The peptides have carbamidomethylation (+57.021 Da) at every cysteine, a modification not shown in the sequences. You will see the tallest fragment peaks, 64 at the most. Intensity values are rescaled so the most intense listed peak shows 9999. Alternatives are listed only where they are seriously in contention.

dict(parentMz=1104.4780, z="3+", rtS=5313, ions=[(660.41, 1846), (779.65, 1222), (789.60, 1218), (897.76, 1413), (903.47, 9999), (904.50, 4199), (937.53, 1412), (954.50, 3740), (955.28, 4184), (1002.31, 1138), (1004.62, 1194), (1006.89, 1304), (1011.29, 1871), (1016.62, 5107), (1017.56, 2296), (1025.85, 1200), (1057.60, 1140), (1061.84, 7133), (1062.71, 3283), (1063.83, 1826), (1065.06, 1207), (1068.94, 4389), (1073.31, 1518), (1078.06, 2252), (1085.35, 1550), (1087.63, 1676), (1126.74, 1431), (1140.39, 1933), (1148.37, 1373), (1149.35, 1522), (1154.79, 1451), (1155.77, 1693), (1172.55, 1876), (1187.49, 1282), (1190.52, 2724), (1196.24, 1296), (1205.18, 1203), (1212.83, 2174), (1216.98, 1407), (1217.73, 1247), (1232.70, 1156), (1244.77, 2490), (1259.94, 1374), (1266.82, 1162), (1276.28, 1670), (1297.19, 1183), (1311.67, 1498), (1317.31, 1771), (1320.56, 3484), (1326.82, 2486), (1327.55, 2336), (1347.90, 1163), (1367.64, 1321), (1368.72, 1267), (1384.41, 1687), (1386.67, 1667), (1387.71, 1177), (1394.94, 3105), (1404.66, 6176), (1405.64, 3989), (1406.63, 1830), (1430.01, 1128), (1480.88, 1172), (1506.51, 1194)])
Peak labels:
660.41,y6
903.47,y8 +NE
1016.62,y9 +I
1244.77,y11 +DI
1011.29,y17 2+
1061.84,y18 2+ +T
1154.79,y19 2+ +W
1320.56,y22 2+ +SED
1384.41,y23 2+ +Q
1190.52,b11
1205.18,b21 2+
1326.82,b23 2+ +NE
1172.55,b11-H2O
1196.24,b21-H2O 2+
897.76,y15 2+ or b16 2+
954.50,y16 2+ or b17 2+
1386.67,b13-H2O or y12-H2O
1404.66,y12 or b13
904.50,y8 isotope
1017.56,y9 isotope
Plausible peptides:
#1 ATDGSLQSEDWTLNM(ox)EICDIINETEEGPK	0.90
Mods: oxidation on M15
Calculated mass: 3310.4493 Da
Mass error: -11.2 ppm
Bonds covered: 9 of 28
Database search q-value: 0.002
Observed mass: 3310.412 Da
Order not fixed by the main ion series: A1-L6, S8-D10, L13-C18, D19-I20, N22-E23, T24-K29

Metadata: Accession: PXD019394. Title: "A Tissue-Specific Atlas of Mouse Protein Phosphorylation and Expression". The sample derives from Mus musculus. Recorded for this sample: run type: fraction series; material: brain; extract: whole proteome, in-gel tryptic digest; fraction: 7. The proteins underwent trypsin digestion. Acquisition: CID on LTQ Orbitrap. Fragment m/z values are accurate only to about 0.5.